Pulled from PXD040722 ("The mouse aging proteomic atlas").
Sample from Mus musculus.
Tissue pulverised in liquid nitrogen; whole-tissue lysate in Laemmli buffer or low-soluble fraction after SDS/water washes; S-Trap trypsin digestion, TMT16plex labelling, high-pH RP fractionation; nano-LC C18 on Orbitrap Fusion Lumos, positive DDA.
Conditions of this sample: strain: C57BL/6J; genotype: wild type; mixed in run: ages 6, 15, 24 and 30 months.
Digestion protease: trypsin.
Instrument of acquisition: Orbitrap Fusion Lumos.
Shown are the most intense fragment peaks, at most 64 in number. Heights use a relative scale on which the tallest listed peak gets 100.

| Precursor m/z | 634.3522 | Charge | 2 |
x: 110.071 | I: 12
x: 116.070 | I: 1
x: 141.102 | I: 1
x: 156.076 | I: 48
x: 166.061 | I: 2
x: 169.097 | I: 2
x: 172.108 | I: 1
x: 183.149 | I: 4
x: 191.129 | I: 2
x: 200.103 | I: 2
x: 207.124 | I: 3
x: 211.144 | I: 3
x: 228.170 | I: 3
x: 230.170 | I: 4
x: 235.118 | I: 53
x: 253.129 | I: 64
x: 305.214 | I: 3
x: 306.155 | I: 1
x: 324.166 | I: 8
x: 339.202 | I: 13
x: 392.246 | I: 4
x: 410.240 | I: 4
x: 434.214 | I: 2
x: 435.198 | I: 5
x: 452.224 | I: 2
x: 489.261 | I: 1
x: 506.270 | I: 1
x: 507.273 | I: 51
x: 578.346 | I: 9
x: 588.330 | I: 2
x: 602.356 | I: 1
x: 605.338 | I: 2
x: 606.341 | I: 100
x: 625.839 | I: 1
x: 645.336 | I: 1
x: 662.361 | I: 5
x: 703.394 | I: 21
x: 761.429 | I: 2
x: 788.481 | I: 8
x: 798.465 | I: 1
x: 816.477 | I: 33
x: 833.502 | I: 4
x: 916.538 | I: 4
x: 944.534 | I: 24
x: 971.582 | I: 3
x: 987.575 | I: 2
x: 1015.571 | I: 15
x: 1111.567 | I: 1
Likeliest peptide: (+304.21)-SDVPIQAPH
Probability correct: 99%
Modified residues: a TMTpro tag on the N-terminus | Formula: C50[13C]7H91N13[15N]2O17 | Mass error: +0.4 ppm | Bonds covered: 8 of 8 | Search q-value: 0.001 | Precursor neutral mass: 1266.690 Da | Termini: one end was not made by the enzyme
Peaks accounted for:
ion	m/z
imm. H	110.071
int AP-CO	141.102
y1	156.076
int AP	169.097
int QA-CO	172.108
int PI-CO	183.149
int QA	200.103
int PI	211.144
y2-H2O	235.118
y2	253.129
cleaved tag	305.214
y3-H2O	306.155
y3	324.166
int PIQ	339.202
b1	392.246
int PIQA	410.240
y4-H2O	434.214
y4-NH3	435.198
y4	452.224
b2-H2O	489.261
b2	507.273
a3	578.346
b3-H2O	588.330
b3	606.341
precursor-NH3²⁺	625.839
y6-NH3	645.336
y6	662.361
b4	703.394
y7	761.429
a5	788.481
b5-H2O	798.465
b5	816.477
a6	916.538
b6	944.534
a7	987.575
b7	1015.571